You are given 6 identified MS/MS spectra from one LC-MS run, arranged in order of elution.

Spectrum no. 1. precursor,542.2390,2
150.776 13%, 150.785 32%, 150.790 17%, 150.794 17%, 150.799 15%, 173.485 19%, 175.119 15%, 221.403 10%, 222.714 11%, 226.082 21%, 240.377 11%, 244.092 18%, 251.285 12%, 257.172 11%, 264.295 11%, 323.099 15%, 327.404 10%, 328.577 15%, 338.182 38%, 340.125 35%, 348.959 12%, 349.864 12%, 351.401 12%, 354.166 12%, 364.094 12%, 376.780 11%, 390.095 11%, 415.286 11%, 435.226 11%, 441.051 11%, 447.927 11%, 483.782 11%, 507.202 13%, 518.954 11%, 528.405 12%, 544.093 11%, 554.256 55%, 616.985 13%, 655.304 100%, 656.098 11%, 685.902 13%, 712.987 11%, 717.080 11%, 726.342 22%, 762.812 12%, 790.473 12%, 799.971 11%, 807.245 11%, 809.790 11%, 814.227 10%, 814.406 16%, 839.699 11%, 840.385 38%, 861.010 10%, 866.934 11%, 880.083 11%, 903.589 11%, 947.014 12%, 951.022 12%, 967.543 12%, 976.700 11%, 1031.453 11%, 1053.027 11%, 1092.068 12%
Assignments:
| m/z | ion |
|---|---|
| 175.119 | y1 +R |
| 338.182 | y2 +Y |
| 554.256 | y4 +SE |
| 655.304 | y5 +T |
| 726.342 | y6 +A |
| 840.385 | y7 +N |
| 244.092 | b2 +EN |
| 226.082 | b2-18 |
| 340.125 | b3-18 |
Best candidate: ENNATSEYR
Certainty: secure, 99%
Lower-ranked matches: none in contention
Modifications: none
Explained intensity: 33%
Cleavages seen: 6 of 8
Neutral mass: 1082.463 Da

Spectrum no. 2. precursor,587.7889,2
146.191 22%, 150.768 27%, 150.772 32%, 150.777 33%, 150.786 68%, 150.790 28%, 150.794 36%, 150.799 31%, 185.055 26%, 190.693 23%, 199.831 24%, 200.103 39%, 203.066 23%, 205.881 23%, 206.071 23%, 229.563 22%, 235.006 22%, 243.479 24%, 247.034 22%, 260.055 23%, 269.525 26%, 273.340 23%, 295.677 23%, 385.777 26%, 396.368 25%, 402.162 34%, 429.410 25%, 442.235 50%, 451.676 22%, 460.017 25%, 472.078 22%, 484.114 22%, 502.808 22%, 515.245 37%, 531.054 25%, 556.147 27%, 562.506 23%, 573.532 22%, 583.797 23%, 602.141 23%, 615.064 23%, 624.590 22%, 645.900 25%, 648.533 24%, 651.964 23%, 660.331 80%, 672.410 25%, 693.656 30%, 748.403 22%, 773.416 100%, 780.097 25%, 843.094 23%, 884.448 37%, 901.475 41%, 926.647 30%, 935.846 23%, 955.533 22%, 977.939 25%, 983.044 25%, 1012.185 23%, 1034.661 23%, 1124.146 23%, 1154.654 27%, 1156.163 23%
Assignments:
| m/z | ion |
|---|---|
| 660.331 | y6 |
| 773.416 | y7 +L |
| 901.475 | y8 +Q |
| 203.066 | b2 +DS |
| 402.162 | b4 +AQ |
| 515.245 | b5 +L |
| 884.448 | y8-17 |
| 442.235 | y8-18^2+ |
| 185.055 | b2-18 |
Best candidate: DSAQLAEQANK
Certainty: probable, 90%
Lower-ranked matches: none in contention
Modifications: none
Explained intensity: 23%
Cleavages seen: 4 of 10
Neutral mass: 1173.563 Da

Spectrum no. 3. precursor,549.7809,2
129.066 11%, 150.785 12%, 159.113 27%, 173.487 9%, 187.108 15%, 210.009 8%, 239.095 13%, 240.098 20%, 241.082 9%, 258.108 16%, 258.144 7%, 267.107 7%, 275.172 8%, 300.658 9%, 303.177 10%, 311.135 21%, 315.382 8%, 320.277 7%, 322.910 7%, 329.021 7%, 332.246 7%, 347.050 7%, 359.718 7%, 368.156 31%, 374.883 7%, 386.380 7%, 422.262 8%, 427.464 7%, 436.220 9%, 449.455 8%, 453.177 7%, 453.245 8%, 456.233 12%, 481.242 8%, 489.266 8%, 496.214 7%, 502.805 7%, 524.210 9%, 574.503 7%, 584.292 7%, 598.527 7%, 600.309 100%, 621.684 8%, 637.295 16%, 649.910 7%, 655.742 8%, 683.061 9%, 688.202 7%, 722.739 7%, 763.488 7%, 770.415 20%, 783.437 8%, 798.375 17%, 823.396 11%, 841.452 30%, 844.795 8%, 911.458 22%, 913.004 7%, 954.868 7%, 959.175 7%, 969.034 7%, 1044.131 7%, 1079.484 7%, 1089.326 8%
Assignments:
| m/z | ion |
|---|---|
| 303.177 | y2 +QR |
| 600.309 | y5 +PAE |
| 300.658 | y5^2+ |
| 770.415 | y7 +GL |
| 841.452 | y8 +A |
| 258.108 | b2 +EQ |
| 240.098 | b2-18 |
| 241.082 | b2-17 |
| 311.135 | b3-18 |
| 368.156 | b4-18 |
| 481.242 | b5-18 |
Best candidate: EQAGLPAEQR
Certainty: probable, 90%
Lower-ranked matches: none in contention
Modifications: none
Explained intensity: 36%
Cleavages seen: 4 of 9
Neutral mass: 1097.547 Da

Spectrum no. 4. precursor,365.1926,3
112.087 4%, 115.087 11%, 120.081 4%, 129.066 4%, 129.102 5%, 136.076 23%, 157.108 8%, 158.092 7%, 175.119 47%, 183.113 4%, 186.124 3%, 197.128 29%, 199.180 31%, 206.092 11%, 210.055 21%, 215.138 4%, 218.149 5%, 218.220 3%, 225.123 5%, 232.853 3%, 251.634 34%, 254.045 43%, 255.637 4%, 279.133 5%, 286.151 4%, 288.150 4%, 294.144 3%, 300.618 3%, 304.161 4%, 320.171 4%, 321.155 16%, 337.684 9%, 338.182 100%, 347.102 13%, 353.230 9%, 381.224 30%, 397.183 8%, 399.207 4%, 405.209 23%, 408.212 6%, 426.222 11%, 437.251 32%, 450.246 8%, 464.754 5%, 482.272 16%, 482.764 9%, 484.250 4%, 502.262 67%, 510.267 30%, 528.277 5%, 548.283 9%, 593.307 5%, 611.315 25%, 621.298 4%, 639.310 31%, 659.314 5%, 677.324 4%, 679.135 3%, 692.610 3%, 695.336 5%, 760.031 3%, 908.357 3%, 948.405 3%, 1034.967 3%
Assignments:
| m/z | ion |
|---|---|
| 175.119 | y1 +R |
| 338.182 | y2 +Y |
| 437.251 | y3 +V |
| 695.336 | y5 +EE |
| 426.222 | y6^2+ +R |
| 482.764 | y7^2+ +L |
| 528.277 | b4 |
| 157.108 | y1-18 |
| 158.092 | y1-17 |
| 320.171 | y2-18 |
| 321.155 | y2-17 |
| 548.283 | y4-18 |
| 677.324 | y5-18 |
| 225.123 | b2-18 |
| 381.224 | b3-18 |
| 510.267 | b4-18 |
| 255.637 | b4-18^2+ |
| 639.310 | b5-18 |
| 215.138 | a2 |
| 286.151 | RE internal |
| 112.087 | imm R-17 |
| 136.076 | imm Y |
Best candidate: ELREEVYR
Certainty: secure, 99%
Lower-ranked matches: none in contention
Modifications: none
Explained intensity: 46%
Cleavages seen: 7 of 7
Neutral mass: 1092.556 Da

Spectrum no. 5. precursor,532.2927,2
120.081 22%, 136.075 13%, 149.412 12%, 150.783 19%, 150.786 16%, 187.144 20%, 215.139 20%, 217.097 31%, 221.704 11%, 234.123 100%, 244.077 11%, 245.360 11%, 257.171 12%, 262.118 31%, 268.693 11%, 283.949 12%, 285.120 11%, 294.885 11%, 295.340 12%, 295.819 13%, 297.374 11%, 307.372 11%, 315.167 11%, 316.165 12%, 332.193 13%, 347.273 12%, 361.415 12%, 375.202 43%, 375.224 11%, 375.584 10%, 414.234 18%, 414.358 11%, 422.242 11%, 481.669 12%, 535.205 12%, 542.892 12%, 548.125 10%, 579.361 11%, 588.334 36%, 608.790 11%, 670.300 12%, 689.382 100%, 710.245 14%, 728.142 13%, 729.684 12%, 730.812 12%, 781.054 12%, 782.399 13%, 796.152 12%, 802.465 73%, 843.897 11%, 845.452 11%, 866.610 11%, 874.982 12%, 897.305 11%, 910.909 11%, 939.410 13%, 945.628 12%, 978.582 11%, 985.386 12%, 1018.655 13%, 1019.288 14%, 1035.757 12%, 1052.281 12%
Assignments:
| m/z | ion |
|---|---|
| 375.224 | y3 +VEK |
| 588.334 | y6 +GGV |
| 689.382 | y7 +T |
| 802.465 | y8 +L |
| 262.118 | b2 +NF |
| 375.202 | b3 +L |
| 234.123 | a2 |
| 315.167 | TGGV internal |
| 120.081 | imm F |
Best candidate: NFLTGGVVEK
Certainty: probable, 90%
Lower-ranked matches: none in contention
Modifications: none
Explained intensity: 38%
Cleavages seen: 4 of 9
Neutral mass: 1062.571 Da

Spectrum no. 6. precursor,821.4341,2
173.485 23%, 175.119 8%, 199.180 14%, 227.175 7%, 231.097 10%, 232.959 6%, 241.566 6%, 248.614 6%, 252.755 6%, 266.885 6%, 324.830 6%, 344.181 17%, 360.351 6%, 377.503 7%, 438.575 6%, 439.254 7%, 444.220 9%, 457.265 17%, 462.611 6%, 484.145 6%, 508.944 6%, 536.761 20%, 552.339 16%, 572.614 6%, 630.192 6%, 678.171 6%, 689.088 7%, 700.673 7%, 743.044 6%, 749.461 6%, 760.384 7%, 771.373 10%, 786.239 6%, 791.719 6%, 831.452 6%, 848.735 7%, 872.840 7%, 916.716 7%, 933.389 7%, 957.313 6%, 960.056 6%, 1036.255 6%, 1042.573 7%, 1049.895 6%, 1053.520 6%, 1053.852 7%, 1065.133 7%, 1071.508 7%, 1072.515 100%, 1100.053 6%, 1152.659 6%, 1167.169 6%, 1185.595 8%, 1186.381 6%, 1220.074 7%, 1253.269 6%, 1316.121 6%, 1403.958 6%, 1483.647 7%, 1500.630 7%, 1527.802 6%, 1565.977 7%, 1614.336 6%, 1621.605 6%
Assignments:
| m/z | ion |
|---|---|
| 175.119 | y1 +R |
| 444.220 | y4 +PGD |
| 771.373 | y8 |
| 1072.515 | y11 +PGF |
| 536.761 | y11^2+ |
| 1185.595 | y12 +L |
| 227.175 | b2 +LL |
| 457.265 | b4 +TE |
| 439.254 | b4-18 |
| 552.339 | b5-18 |
| 199.180 | a2 |
| 344.181 | LTE internal |
Best candidate: LLTELPGFNAAAPGDR
Certainty: probable, 90%
Lower-ranked matches: none in contention
Modifications: none
Explained intensity: 40%
Cleavages seen: 6 of 15
Neutral mass: 1640.854 Da

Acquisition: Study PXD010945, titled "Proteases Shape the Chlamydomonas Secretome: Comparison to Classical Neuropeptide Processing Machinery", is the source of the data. The sample originates from Chlamydomonas reinhardtii. Soluble secretome of mating Chlamydomonas reinhardtii gametes (plus and minus mixed) was analysed to find proteases and cleaved extracellular matrix proteins such as pherophorins. Proteins were fractionated by SDS-PAGE gel slices and identified by LC-MS/MS. Runs are replicate secretome preparations without a comparison between conditions. Sample conditions: material: soluble secretome of mating gametes; extract: SDS-PAGE gel slice, tryptic digest. Digestion: trypsin. MS/MS acquired on Orbitrap Fusion.